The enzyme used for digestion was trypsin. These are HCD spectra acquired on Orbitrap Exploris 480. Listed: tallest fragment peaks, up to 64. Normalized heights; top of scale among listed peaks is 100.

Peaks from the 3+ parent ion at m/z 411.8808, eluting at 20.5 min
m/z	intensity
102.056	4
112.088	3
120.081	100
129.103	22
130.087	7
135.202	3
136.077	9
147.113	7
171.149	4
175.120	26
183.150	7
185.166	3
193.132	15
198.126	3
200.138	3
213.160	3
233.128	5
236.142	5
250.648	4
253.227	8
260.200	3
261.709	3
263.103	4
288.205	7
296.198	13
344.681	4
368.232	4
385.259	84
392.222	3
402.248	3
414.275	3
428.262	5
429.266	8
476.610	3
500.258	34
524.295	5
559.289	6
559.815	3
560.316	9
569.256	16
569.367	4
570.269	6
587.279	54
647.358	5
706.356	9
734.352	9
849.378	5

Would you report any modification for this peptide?
Nope.

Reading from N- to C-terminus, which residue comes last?
That is arginine (R).

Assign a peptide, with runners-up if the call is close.
RVEDSFDPIR (0.99)

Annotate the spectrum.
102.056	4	Imm-E
112.088	3	Imm-R-NH3
120.081	100	Imm-F
129.103	22	unknown
130.087	7	unknown
135.202	3	unknown
136.077	9	unknown
147.113	7	unknown
171.149	4	unknown
175.120	26	y(1)
183.150	7	unknown
185.166	3	unknown
193.132	15	y(3)++
198.126	3	unknown
200.138	3	unknown
213.160	3	unknown
233.128	5	unknown
236.142	5	unknown
250.648	4	y(4)++
253.227	8	unknown
260.200	3	unknown
261.709	3	unknown
263.103	4	int. FD
288.205	7	y(2)
296.198	13	unknown
344.681	4	unknown
368.232	4	y(3)-NH3
385.259	84	y(3)
392.222	3	unknown
402.248	3	unknown
414.275	3	unknown
428.262	5	unknown
429.266	8	unknown
476.610	3	unknown
500.258	34	unknown
524.295	5	unknown
559.289	6	a(5)
559.815	3	unknown
560.316	9	unknown
569.256	16	unknown
569.367	4	unknown
570.269	6	unknown
587.279	54	b(5)
647.358	5	y(5)
706.356	9	a(6)
734.352	9	b(6)
849.378	5	b(7)

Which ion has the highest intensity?
m/z 120.081 is identified as Imm-F, representing the immonium ion of phenylalanine.

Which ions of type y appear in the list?
y1, y2, y3, y4 and y5.

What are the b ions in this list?
b5, b6 and b7.

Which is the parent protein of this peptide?
ATP-dependent 6-phosphofructokinase (pfkA, A0A6N7IQV0, Desulfofundulus thermobenzoicus), residues 259 to 268 (shared; other genes: 1).